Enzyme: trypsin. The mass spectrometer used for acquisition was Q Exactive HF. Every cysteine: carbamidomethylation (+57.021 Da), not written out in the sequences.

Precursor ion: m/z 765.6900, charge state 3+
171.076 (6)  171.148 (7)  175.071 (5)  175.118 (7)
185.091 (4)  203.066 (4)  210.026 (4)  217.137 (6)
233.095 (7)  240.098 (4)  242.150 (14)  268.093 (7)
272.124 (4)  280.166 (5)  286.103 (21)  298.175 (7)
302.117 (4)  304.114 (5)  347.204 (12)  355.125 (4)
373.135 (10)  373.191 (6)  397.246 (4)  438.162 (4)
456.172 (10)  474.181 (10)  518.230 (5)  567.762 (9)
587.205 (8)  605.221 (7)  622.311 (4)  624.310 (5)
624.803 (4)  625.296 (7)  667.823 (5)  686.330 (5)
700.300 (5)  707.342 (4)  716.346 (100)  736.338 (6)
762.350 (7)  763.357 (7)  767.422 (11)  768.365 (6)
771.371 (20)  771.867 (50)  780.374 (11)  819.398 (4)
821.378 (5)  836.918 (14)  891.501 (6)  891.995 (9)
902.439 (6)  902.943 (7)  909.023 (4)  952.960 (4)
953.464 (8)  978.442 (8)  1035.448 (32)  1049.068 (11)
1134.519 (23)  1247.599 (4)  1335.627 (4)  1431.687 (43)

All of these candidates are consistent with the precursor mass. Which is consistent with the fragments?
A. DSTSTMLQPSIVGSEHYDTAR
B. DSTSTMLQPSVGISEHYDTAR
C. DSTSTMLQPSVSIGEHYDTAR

Answer: A

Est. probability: 0.99
Fragment ions: a2 175.071, y1 175.118, internal PS 185.091, b2 203.066, internal TM 233.095, internal LQ 242.150, internal PSI-H2O 280.166, b3-H2O 286.103, internal PSI 298.175, b3 304.114, y3 347.204, b4-H2O 373.135, internal MLQ 373.191, internal PSIV 397.246, b5-H2O 474.181, y9++ 518.230, y10++ 567.762, b6-H2O 605.221, y11++ 624.310, y5 625.296, y12++ 667.823, y13-H2O++ 707.342, y13++ 716.346, y6 762.350, y14-H2O++ 771.371, y14-NH3++ 771.867, y14++ 780.374, y15++ 836.918, y16++ 902.439, y16++ 13C 902.943, y17++ 952.960, y17++ 13C 953.464, y9 1035.448, y10 1134.519, y11 1247.599, y13 1431.687